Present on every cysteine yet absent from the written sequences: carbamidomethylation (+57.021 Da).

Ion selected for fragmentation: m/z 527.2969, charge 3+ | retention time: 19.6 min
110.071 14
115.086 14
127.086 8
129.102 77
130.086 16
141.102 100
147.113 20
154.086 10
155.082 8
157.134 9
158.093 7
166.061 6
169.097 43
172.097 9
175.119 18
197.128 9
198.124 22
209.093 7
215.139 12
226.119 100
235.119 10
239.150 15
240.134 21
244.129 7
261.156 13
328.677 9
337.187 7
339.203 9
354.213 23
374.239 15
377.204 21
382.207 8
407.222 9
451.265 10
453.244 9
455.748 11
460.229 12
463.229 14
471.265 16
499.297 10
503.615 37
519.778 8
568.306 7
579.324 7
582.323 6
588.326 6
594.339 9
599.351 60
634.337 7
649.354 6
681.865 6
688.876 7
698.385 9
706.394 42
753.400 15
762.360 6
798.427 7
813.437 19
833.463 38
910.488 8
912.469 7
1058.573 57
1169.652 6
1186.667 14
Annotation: imm(H) at 110.071 | y1-H2O at 129.102 | y1-NH3 at 130.086 | a2 at 141.102 | y1 at 147.113 | b2 at 169.097 | y2-NH3 at 244.129 | y2 at 261.156 | internal-PQL at 339.203 | internal-PQK at 354.213 | y3 at 374.239 | internal-PPQK at 451.265 | internal-PQLN at 453.244 | internal-PQPH at 460.229 | y12^3 at 471.265 | y13^3 at 503.615 | internal-PQKPQ at 579.324 | y5-NH3 at 582.323 | y5 at 599.351 | y11-NH3^2 at 649.354 | y12^2 at 706.394 | y7 at 833.463 | y9 at 1058.573 | y10-NH3 at 1169.652 | y10 at 1186.667
Call: APPQKPQPHPQLNK
Certainty: near certain, 99%
Mods: none | Chemical formula: C71H114N22O19 | Precursor error: +3.7 ppm | Explained intensity: 57% | Bond coverage: 9 of 13 | Taxon: Homo sapiens | Neutral mass: 1578.869 Da

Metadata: The sample was prepared from Homo sapiens. Recorded for this sample: clinical group: histologically normal; time: adult; material: frontal cortex; extract: basic reversed-phase peptide fractionation; method: basic reversed-phase fractionation, LTQ Orbitrap Elite; fraction: 09. Fragmented by HCD.